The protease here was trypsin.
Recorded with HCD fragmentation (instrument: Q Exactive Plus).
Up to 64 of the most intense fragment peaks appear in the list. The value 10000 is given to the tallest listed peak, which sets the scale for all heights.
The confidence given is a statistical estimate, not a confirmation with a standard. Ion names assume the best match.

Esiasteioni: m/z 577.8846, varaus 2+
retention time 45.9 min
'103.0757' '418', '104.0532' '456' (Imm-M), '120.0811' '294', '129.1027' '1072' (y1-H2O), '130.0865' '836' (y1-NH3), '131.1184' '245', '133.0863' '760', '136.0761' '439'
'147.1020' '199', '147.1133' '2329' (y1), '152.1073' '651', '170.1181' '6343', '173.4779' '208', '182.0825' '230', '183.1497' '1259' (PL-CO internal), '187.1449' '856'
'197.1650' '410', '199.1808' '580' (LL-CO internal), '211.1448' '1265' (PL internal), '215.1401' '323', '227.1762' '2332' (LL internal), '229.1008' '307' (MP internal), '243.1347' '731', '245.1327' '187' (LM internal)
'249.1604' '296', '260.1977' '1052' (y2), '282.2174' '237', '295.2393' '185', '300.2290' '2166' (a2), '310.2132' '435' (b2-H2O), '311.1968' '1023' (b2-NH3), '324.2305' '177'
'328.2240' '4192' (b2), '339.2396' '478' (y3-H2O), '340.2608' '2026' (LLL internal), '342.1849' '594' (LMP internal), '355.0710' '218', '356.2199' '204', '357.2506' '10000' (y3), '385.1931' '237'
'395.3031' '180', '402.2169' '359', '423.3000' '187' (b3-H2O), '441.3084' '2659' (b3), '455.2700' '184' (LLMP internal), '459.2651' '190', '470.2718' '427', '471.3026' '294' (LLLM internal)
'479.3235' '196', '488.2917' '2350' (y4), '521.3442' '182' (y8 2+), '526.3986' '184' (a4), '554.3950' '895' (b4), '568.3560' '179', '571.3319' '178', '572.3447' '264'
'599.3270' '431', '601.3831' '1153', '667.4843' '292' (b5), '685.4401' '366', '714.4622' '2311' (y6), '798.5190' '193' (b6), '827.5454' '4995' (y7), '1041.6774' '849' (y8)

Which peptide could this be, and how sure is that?
LK[hydroxyisobutyryl]LLLMPLK (prob. 90%)

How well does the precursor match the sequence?
Referenced to the computed m/z of 577.8827, the error is +3.3 ppm.

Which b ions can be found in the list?
b2, b3, b4, b5 and b6.

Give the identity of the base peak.
m/z 357.2506 is y3: the last 3 residues (PLK), charge 1+.

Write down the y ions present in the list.
y1, y2, y3, y4, y6, y7 and y8.